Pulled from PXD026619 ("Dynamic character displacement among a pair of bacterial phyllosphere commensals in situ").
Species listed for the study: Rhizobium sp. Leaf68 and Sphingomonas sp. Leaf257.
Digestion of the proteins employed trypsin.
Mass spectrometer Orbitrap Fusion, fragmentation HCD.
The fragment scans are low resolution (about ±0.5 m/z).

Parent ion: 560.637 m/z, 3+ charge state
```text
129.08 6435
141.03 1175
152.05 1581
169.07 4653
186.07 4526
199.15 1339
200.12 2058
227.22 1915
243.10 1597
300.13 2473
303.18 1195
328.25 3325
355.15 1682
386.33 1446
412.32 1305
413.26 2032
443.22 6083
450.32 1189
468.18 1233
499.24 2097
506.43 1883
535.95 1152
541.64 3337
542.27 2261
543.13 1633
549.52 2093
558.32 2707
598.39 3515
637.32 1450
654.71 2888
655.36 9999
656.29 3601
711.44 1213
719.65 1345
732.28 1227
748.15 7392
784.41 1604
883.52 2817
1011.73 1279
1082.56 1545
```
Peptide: GQGEIIAKVEPN[Deamidated]GPAAK, confident
Formula: C73H122N20O25
Theoretical neutral mass: 1678.8890 Da
Bond coverage: 12 of 16
Protein: Do family serine endopeptidase (N4G62_08630, A0ABU5LQ70)
Position in protein: 310-326
Fragment assignments:
mz,ion
129.08,y1-H2O
169.07,b2-NH3
186.07,b2
200.12,y2-H2O
243.10,b3
328.25,y7 2+
355.15,b4-NH3
386.33,y4
443.22,y5
468.18,b5-NH3
499.24,y15 3+
506.43,y10 2+
541.64,y11 2+ or y16 3+
558.32,y6
598.39,y12 2+ or b6
637.32,y7-H2O
654.71,y13 2+
655.36,y7
656.29,y7 isotope
719.65,y14 2+
732.28,b15 2+
748.15,y15 2+
784.41,y8
883.52,y9
1082.56,y11